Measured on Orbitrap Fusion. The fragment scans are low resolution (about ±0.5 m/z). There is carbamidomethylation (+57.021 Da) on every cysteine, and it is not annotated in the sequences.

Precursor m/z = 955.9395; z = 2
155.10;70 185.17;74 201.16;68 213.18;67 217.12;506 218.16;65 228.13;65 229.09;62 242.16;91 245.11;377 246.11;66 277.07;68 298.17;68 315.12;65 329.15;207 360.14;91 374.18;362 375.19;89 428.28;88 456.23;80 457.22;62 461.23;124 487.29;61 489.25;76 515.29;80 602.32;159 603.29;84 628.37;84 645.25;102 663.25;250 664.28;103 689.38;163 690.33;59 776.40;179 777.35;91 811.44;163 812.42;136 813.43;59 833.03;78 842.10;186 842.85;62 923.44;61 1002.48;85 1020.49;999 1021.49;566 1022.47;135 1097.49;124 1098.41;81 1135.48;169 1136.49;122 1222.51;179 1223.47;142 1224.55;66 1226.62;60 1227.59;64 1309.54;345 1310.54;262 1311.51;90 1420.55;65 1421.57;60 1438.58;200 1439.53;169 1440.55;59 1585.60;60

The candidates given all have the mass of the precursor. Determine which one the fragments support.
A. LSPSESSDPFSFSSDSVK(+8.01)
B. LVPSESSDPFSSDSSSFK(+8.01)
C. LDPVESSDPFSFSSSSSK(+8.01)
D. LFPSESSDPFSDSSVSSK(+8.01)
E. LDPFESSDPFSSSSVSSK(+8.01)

Candidate E. The matched b and y ions number 7 for A, 2 for B, 6 for C, 8 for D and 17 for E.

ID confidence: 99%
Fragment annotation: 155.10 = y(1), 242.16 = y(2), 329.15 = y(3), 428.28 = y(4), 515.29 = y(5), 923.44 = y(9), 1020.49 = y(10), 1309.54 = y(13), 1438.58 = y(14), 1585.60 = y(15), 842.10 = y(16)^2, 229.09 = b(2), 1002.48 = y(10)-H2O, 1420.55 = y(14)-H2O, 833.03 = y(16)-H2O^2, 456.23 = b(4)-NH3, 201.16 = a(2), 298.17 = a(3), 602.32 = y(6) or b(5), 689.38 = y(7) or b(6), 776.40 = y(8) or b(7), 1135.48 = y(11) or b(10), 1222.51 = y(12) or b(11), 1021.49 = y(10) isotope, 1310.54 = y(13) isotope, 1439.53 = y(14) isotope